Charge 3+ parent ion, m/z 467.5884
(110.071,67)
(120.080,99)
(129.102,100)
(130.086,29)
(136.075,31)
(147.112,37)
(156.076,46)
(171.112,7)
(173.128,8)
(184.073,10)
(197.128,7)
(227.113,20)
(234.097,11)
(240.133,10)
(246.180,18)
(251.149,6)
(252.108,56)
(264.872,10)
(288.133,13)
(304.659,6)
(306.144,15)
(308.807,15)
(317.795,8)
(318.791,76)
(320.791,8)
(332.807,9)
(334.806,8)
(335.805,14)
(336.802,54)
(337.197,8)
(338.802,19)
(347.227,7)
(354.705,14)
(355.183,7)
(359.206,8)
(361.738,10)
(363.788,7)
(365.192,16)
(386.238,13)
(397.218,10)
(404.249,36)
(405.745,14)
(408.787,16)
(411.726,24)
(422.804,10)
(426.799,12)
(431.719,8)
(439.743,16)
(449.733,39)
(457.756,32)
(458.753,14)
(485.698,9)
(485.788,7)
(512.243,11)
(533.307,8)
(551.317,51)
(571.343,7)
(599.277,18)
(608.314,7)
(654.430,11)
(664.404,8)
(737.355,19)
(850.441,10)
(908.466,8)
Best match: GGHIKDELFGTVK [0.99]
Modified residues: none
Calculated monoisotopic mass: 1399.7460 Da
Error: -1.8 ppm
Explained intensity: 49%
Protein: Twinfilin-2 (TWF2, Q6IBS0)
Organism: Homo sapiens
Peaks accounted for:
110.071	Imm-H
120.080	Imm-F
129.102	y1-H2O
130.086	y1-NH3
147.112	y1
234.097	b3-H2O
246.180	y2
252.108	b3
288.133	int FGT-H2O
304.659	b6(2+)
306.144	int FGT
337.197	a4
347.227	y3
365.192	b4
386.238	y4-H2O
404.249	y4
533.307	y5-H2O
551.317	y5
608.314	b6
664.404	y6
737.355	b7
850.441	b8
908.466	y8

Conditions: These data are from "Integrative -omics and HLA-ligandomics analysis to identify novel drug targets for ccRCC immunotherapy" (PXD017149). The material is from Homo sapiens. Enzyme field: none; sample not digested. The peptide ions were fragmented by HCD; the mass spectrometer was LTQ Orbitrap.